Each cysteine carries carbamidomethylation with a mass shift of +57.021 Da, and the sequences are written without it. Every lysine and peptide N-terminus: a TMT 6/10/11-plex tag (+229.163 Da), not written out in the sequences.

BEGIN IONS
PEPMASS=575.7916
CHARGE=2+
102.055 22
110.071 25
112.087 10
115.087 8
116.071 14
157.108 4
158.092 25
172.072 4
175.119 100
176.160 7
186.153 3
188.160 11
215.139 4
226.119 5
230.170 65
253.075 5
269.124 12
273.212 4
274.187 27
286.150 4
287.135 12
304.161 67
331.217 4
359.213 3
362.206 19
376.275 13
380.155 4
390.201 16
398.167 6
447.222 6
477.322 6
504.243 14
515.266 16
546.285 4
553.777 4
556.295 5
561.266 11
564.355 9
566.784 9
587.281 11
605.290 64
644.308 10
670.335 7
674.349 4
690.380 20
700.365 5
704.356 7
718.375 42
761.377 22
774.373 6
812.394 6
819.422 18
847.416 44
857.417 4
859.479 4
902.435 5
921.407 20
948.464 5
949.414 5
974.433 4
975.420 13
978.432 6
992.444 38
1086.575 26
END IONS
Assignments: 175.119: y_1, 304.161: y_2, 546.285: y_4, 704.356: y_6, 761.377: y_7, 390.201: b_1, 447.222: b_2, 504.243: b_3, 605.290: b_4, 718.375: b_5, 847.416: b_6, 157.108: y_1-H2O, 158.092: y_1-NH3, 286.150: y_2-H2O, 287.135: y_2-NH3, 587.281: b_4-H2O, 700.365: b_5-H2O, 362.206: a_1, 690.380: a_5, 819.422: a_6, 566.784: precursor-H2O^2+, 215.139: internal TL, 102.055: imm E, 112.087: imm R-NH3, 230.170: cleaved tag
ID: CGGTLEER
Confidence: 0.99
Close rivals: none
Mods: only the fixed ones; Formula: C43[13C]4H80N13[15N]O17S; Precursor error: +3.1 ppm; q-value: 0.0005; Source protein: Splicing factor 3A subunit 3 (SF3A3, Q12874); Location: 274-281; Protein's organism: Homo sapiens; Measured neutral mass: 1149.569 Da

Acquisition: Source organism: Homo sapiens. Sample conditions: material: secretome (cell culture supernatant). For digestion, trypsin was used. Instrument: Q Exactive.